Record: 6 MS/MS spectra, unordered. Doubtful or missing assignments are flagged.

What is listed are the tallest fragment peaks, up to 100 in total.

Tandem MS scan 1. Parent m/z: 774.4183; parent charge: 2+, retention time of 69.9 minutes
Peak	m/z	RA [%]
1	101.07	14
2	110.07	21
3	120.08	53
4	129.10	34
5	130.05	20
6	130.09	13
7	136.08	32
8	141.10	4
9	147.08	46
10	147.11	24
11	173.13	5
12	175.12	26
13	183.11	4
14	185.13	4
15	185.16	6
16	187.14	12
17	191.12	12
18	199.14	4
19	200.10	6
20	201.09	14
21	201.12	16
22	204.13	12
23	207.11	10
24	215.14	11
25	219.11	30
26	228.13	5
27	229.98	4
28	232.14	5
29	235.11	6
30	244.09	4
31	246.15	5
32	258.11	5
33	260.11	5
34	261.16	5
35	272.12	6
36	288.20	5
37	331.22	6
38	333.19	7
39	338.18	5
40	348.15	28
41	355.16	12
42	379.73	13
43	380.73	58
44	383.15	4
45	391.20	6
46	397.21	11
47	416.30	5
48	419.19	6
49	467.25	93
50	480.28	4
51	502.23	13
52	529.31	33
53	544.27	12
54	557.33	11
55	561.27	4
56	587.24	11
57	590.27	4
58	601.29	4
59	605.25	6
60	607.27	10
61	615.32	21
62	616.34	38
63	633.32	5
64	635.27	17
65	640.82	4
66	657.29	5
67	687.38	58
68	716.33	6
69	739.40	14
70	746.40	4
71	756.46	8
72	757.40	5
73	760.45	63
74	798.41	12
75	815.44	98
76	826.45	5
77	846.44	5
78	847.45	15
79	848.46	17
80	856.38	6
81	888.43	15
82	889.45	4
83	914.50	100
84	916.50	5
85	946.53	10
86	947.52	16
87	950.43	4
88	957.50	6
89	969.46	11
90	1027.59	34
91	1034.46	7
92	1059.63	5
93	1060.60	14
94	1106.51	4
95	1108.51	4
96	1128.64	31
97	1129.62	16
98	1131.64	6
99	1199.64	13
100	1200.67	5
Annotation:
y9: 914.50
y8: 815.44
y7: 687.38
F immonium: 120.08
y6: 616.34
y10: 1027.59
y5: 529.31
y11: 1128.64
b2: 219.11
b3: 348.15
y1: 175.12
b6-H2O: 615.32
Q immonium: 101.07
b5-H2O: 502.23
a2: 191.12
y8-NH3: 798.41
y3: 333.19
b4: 419.19
a4: 391.20
int AEA: 272.12
y2: 232.14
b6: 633.32
Best match: FAEATLVQASPVTGR selected as M+1, 99%
Share of listed intensity explained: 40%
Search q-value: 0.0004

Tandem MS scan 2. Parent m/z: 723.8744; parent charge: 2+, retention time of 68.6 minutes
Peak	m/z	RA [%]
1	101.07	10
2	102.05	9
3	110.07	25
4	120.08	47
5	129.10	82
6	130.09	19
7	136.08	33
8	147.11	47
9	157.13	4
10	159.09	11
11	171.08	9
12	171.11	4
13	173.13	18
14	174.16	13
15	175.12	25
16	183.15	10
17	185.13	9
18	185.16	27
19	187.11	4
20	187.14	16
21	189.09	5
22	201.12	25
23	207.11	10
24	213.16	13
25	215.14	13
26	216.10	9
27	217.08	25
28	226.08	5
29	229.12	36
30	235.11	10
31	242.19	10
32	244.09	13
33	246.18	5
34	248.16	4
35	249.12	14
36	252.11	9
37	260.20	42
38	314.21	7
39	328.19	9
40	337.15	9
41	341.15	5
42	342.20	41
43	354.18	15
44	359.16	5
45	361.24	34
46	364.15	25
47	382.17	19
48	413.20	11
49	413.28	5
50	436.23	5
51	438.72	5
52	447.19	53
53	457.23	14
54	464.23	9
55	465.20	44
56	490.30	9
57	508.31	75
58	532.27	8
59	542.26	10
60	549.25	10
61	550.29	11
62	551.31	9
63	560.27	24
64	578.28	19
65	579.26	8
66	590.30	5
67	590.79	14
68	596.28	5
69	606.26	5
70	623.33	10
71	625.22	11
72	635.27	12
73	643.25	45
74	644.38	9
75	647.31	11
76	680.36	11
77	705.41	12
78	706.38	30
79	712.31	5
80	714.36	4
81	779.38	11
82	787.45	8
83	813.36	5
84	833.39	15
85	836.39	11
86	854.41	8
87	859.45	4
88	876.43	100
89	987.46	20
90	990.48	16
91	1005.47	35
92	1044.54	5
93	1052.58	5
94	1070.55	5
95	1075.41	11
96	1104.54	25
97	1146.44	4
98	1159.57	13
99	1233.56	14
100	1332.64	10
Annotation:
y8: 876.43
y1-H2O: 129.10
y1: 147.11
b3: 342.20
b2: 229.12
y9: 1005.47
y10: 1104.54
a2: 201.12
y9-H2O: 987.46
y1-NH3: 130.09
int DIVE: 457.23
int VEPS: 413.20
y7: 779.38
int DIV: 328.19
E immonium: 102.05
y4: 464.23
y5: 579.26
a3: 314.21
y8 2+: 438.72
y2: 248.16
precursor-H2O 2+: 714.36
Best match: IDIVEPSLDDTTK selected as M+1, 99%
Share of listed intensity explained: 31%
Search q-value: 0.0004

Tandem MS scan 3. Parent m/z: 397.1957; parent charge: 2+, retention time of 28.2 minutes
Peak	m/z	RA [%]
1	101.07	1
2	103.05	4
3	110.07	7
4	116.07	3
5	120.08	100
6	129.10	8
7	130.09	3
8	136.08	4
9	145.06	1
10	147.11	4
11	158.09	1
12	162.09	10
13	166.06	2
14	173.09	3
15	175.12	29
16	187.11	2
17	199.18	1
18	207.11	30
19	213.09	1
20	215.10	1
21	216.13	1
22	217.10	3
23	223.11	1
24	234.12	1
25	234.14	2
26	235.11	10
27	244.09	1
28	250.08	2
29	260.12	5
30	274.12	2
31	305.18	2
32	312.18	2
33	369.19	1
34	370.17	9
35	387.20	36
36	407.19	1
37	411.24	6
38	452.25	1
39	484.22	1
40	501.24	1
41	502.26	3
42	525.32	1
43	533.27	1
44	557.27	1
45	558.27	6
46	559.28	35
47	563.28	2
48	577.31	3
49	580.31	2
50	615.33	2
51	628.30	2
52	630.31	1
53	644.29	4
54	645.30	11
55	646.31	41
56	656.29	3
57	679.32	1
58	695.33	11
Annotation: none
Best match: no peptide assigned

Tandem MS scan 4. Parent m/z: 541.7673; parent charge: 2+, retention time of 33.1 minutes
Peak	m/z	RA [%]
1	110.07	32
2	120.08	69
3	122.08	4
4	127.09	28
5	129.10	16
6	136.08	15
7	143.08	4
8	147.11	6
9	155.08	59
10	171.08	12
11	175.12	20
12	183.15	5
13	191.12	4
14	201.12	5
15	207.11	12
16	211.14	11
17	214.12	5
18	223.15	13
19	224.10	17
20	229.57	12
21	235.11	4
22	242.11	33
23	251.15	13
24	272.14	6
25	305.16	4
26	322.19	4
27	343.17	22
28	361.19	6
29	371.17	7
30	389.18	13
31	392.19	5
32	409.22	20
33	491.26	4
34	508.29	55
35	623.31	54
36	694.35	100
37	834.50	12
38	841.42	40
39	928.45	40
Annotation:
y6: 694.35
F immonium: 120.08
b2: 155.08
y4: 508.29
y5: 623.31
y8: 928.45
y7: 841.42
b3: 242.11
a2: 127.09
y3: 409.22
y1: 175.12
b3-H2O: 224.10
b4: 389.18
int SF-CO: 207.11
b4-H2O: 371.17
a4: 361.19
a3: 214.12
y3-NH3: 392.19
y2-NH3: 305.16
int SF: 235.11
y4-NH3: 491.26
y2: 322.19
Best match: [+26.0157]-AGSFADVSFR, 90%
Mass error: +0.7 ppm
Share of listed intensity explained: 76%
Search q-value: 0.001

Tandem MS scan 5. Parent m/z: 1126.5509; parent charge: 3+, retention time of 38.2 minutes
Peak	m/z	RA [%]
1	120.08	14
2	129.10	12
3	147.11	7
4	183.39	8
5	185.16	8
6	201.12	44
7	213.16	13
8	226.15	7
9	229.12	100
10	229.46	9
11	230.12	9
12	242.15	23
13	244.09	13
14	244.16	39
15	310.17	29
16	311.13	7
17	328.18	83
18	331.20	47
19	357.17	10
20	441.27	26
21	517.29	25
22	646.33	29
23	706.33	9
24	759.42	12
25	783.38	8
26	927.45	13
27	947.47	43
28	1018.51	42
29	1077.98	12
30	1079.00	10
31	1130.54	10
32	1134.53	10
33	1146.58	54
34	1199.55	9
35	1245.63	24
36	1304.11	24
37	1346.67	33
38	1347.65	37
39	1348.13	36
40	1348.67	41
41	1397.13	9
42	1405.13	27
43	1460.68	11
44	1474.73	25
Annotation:
b2: 229.12
b3: 328.18
y11: 1146.58
y3: 331.20
a2: 201.12
y9: 947.47
y10: 1018.51
y2: 244.16
y26 2+: 1347.65
y13: 1346.67
b3-H2O: 310.17
y6: 646.33
y27 2+: 1405.13
b4: 441.27
y15: 1474.73
y5: 517.29
y25 2+: 1304.11
y12: 1245.63
int LQ: 242.15
int VL: 213.16
int QD: 244.09
y7: 759.42
y1-H2O: 129.10
y21 2+: 1077.98
y28-NH3 2+: 1460.68
y22 2+: 1134.53
int LQD: 357.17
int VL-CO: 185.16
y2-H2O: 226.15
y1: 147.11
Best match: EVVLQDSPLELGTNEEQGATVQAGMLESVSPK plus a sodium ion in place of a proton (+21.982 Da), site not determined, 90%

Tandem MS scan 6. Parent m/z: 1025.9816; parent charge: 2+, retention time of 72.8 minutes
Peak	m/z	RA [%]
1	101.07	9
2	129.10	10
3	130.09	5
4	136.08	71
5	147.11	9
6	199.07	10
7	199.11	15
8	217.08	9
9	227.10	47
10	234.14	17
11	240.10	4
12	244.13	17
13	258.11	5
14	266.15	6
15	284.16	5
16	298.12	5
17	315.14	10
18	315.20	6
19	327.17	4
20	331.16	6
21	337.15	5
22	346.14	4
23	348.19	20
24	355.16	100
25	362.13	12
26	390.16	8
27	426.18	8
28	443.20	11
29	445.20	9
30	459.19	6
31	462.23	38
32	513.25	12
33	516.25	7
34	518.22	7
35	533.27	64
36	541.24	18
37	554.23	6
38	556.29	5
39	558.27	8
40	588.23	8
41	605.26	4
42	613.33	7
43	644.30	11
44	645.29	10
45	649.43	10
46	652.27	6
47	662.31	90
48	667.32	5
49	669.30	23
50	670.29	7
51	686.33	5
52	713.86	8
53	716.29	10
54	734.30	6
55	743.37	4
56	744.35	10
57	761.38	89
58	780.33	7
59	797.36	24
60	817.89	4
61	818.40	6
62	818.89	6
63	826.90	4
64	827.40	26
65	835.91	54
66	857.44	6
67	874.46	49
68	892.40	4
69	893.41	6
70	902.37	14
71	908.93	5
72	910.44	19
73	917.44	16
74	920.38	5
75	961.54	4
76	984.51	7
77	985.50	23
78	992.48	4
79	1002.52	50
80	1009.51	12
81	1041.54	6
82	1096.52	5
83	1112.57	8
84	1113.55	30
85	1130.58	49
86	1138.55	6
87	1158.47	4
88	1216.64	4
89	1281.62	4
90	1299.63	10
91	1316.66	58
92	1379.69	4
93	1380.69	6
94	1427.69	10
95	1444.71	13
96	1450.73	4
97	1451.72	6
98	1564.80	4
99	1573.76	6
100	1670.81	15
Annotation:
int PEQ: 355.16
y6: 662.31
y7: 761.38
Y immonium: 136.08
y5: 533.27
y11: 1316.66
y14 2+: 835.91
y9: 1002.52
y10: 1130.58
y8: 874.46
int PE: 227.10
y4: 462.23
y10-NH3: 1113.55
y14-NH3 2+: 827.40
int PEQWQQ: 797.36
int PEQWQ: 669.30
y9-NH3: 985.50
y3: 348.19
int PEQW: 541.24
y2: 234.14
y15 2+: 917.44
int PE-CO: 199.11
y14: 1670.81
b7-H2O: 902.37
y12: 1444.71
b3-H2O: 362.13
y6-H2O: 644.30
int QWQ: 443.20
b6-H2O: 716.29
y1-H2O: 129.10
y12-NH3: 1427.69
y11-NH3: 1299.63
y7-NH3: 744.35
int QW: 315.14
b2-H2O: 199.07
y6-NH3: 645.29
y4-NH3: 445.20
y1: 147.11
b2: 217.08
Q immonium: 101.07
y10-H2O: 1112.57
b5-H2O: 588.23
y12-H2O 2+: 713.86
int YPE: 390.16
y5-NH3: 516.25
int YPEQ: 518.22
y9-H2O: 984.51
b4-H2O: 459.19
y3-NH3: 331.16
b6: 734.30
y8-NH3: 857.44
y13: 1573.76
int PEQ-H2O: 337.15
b7: 920.38
y15-NH3 2+: 908.93
y1-NH3: 130.09
int EQ: 258.11
int WQQI: 556.29
y14-H2O 2+: 826.90
int EQ-H2O: 240.10
y7-H2O: 743.37
Best match: ESYPEQWQQIVEANNSK selected as M+1, 99%
Share of listed intensity explained: 84%
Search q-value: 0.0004

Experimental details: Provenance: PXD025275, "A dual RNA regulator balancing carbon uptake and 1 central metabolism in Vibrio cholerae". Sample: Vibrio cholerae O1 biovar El Tor str. N16961. Sample conditions: material: cell lysate immunoprecipitate; genotype: wild type with empty vector control; treatment: anti-FLAG pull-down; medium: LB; time: mid-log phase. The protease here was trypsin. Acquisition details: instrument Q Exactive Plus, fragmentation HCD.